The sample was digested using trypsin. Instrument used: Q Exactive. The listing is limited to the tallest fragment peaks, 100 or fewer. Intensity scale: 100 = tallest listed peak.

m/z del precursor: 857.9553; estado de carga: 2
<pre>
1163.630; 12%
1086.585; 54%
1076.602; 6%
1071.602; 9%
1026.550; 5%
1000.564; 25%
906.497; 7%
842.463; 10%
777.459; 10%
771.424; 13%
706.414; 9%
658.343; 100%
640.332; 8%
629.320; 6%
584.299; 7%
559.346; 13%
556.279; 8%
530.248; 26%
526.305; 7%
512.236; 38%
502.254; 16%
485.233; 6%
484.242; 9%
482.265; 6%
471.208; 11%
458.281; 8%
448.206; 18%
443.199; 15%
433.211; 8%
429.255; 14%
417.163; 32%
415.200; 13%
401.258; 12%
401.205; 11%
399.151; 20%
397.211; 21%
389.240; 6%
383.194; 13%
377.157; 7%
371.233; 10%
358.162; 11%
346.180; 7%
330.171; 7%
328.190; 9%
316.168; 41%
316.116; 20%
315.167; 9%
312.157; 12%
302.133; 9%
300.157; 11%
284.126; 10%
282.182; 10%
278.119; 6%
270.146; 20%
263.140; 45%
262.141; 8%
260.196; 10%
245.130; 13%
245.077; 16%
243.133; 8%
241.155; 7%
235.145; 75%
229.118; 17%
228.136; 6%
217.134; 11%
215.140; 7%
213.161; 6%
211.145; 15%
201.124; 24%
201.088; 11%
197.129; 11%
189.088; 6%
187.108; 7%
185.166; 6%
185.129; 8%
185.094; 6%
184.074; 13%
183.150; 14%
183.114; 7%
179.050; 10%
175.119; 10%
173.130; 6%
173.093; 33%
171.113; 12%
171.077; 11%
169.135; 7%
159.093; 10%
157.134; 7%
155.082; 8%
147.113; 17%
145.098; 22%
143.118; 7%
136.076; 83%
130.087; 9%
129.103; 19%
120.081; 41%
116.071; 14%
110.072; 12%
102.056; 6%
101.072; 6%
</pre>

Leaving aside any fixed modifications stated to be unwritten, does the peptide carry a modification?
Negative.

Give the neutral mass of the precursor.
By the relation M = (m/z − 1.00728) × 2, M is 1713.896 Da.

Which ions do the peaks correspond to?
m/z 147.11: y1+
m/z 262.14: y2+
m/z 448.21: y4+
m/z 658.34: y6+
m/z 771.42: y7+
m/z 842.46: y8+
m/z 1086.59: y10+
m/z 173.09: b2+
m/z 302.13: b3+
m/z 417.16: b4+
m/z 530.25: b5+
m/z 629.32: b6+
m/z 129.10: y1-H2O+
m/z 130.09: y1-NH3+
m/z 640.33: y6-H2O+
m/z 155.08: b2-H2O+
m/z 284.13: b3-H2O+
m/z 399.15: b4-H2O+
m/z 512.24: b5-H2O+
m/z 145.10: a2+
m/z 502.25: a5+
m/z 282.18: ALP internal
m/z 300.16: LAD internal
m/z 316.12: AED internal
m/z 316.17: PFA internal
m/z 328.19: DLV internal
m/z 358.16: EDL internal
m/z 397.21: PLAD internal
m/z 526.31: PFALP internal
m/z 102.06: immonium E
m/z 120.08: immonium F

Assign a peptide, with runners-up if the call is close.
TAEDLVPFALPLADDK
Probability correct: 0.90

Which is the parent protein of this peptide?
H/ACA ribonucleoprotein complex subunit 2 (NCU08951, Q1K6L4), residues 69 to 84.

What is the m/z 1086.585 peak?
The ion observed at m/z 1086.585 is y10+. It represents the last 10 residues (PFALPLADDK), charge 1+.

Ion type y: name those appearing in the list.
y1, y2, y4, y6, y7, y8 and y10.

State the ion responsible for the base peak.
m/z 658.343 corresponds to y6+, i.e. the last 6 residues (PLADDK), charge 1+.